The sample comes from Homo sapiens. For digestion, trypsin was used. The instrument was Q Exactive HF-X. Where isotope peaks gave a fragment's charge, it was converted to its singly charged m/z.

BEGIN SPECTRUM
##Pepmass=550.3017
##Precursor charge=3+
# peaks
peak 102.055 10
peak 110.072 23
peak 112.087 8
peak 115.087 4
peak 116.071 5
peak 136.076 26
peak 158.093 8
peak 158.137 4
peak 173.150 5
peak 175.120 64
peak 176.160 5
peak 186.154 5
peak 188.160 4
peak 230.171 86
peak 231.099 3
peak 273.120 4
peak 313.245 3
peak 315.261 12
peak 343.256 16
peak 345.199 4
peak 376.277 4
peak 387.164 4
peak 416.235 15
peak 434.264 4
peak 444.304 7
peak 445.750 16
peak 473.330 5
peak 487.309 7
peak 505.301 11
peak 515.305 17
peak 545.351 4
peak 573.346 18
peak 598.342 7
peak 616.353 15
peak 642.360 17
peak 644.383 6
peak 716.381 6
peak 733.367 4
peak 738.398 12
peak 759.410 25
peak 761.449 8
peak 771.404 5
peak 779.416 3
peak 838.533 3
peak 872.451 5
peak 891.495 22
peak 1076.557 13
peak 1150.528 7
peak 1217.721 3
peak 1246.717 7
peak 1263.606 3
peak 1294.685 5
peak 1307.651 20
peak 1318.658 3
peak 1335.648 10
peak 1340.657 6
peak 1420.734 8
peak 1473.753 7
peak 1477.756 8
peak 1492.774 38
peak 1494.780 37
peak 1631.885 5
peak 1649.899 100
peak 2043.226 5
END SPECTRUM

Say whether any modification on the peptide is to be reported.
Yes, the peptide is modified: a TMT 6/10/11-plex tag on the N-terminus and a TMT 6/10/11-plex tag on K7.

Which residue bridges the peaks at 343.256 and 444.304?
Delta = 101.048; match: threonine (T) (residue mass 101.048).

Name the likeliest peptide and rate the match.
1) [+229.1629]-ITEADEK[+229.1629]NDR | 99%

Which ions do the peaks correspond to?
175.120 (y1) | 761.449 (y4) | 445.750 (y5²⁺) | 1076.557 (y7) | 343.256 (b1) | 444.304 (b2) | 573.346 (b3) | 644.383 (b4) | 759.410 (b5) | 158.093 (y1-NH3) | 273.120 (y2-NH3) | 387.164 (y3-NH3) | 315.261 (a1) | 545.351 (a3) | 716.381 (int DEK[+229.1629]N) | 102.055 (Imm-E) | 112.087 (Imm-R-NH3) | 230.171 (whole tag)

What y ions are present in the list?
y1, y4, y5 and y7.

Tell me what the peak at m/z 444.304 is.
m/z 444.304 corresponds to b2, i.e. the first 2 residues (IT), charge 1+.

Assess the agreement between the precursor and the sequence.
That is an error of -0.1 ppm, since the calculated m/z is 550.3017.

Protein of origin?
Large ribosomal subunit protein mL46 (MRPL46, Q9H2W6), residues 137 to 146.